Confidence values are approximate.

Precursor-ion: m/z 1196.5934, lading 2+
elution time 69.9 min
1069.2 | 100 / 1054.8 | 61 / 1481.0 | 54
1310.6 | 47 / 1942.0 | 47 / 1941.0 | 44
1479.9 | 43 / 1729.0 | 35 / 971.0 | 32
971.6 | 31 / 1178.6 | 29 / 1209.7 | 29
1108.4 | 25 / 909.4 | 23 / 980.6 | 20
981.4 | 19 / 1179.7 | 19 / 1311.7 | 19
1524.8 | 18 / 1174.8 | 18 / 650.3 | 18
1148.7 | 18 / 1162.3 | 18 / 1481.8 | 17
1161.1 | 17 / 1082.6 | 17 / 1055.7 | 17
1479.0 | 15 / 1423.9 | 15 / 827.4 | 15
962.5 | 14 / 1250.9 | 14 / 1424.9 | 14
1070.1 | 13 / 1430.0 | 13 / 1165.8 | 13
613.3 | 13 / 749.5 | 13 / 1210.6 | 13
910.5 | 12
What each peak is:
ion	m/z
y5	650.3
y6	749.5
y7	909.4
y8	980.6
y9	1108.4
y10	1209.7
y11	1310.6
y12	1423.9
y13	1524.8
y15	1729.0
y17	1941.0
y17++	971.0
y19++	1069.2
b11	1082.6
b12-H2O	1165.8
y7 iso1	910.5
y10 iso1	1210.6
y11 iso1	1311.7
y12 iso1	1424.9
y17 iso1	1942.0
Best candidate: VGVPVPDGFTITTQAC[Carbamidomethyl]VETMNR [almost certain]
Matched intensity: 55%
Bonds covered: 12 of 21
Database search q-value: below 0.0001
Neutral mass: 2391.172 Da
Residues the ladder does not order: V1-V3, P4-V5, P6-D7, G8-F9, E18-R22

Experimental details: This sample is of Cutibacterium granulosum DSM 20700 origin. The digesting enzyme was trypsin. The mass spectrometer used was Orbitrap Fusion Lumos, with CID as the fragmentation method. Fragments were measured at unit resolution, so match them within 0.5 m/z.